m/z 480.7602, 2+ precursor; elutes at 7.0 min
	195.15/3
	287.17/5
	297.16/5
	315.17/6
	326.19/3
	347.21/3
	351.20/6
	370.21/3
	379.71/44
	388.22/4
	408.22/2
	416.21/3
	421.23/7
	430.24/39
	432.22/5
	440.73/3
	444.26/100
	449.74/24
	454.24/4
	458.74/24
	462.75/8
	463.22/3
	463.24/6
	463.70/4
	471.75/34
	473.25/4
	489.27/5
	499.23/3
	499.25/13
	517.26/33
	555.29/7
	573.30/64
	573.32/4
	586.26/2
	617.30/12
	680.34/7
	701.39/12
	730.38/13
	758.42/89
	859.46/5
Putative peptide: TTGKEPATR
Estimated probability: 99%
Other possibilities: n/a
Theoretical neutral mass: 959.5036 Da
Share of listed intensity explained: 78%
Cleavages seen: 6 of 8
Species: Bos taurus
Termini: one end was not made by the enzyme
Peak assignments:
* 444.26 = y4
* 758.42 = y7
* 573.30 = y5
* 379.71 = y7++
* 430.24 = y8++
* 471.75 = p-H2O++
* 517.26 = b5
* 499.25 = b5-H2O
* 701.39 = y6
* 421.23 = y8-H2O++
* 555.29 = y5-H2O
* 351.20 = y6++
* 315.17 = internal GKE
* 859.46 = y8
* 287.17 = internal TGK
* 489.27 = a5
* 297.16 = internal GKE-H2O
* 388.22 = b4
* 370.21 = b4-H2O
* 416.21 = internal TGKE
* 347.21 = y3

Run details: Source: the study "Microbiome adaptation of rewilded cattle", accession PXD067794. Species of origin: Bos taurus. Sample conditions: material: feces; setting: rewilded free-ranging herd, forest and coastal foraging; extract: microbial cell protein, in-gel tryptic digest. The proteins underwent trypsin digestion. The mass spectrometer used for acquisition was timsTOF Pro.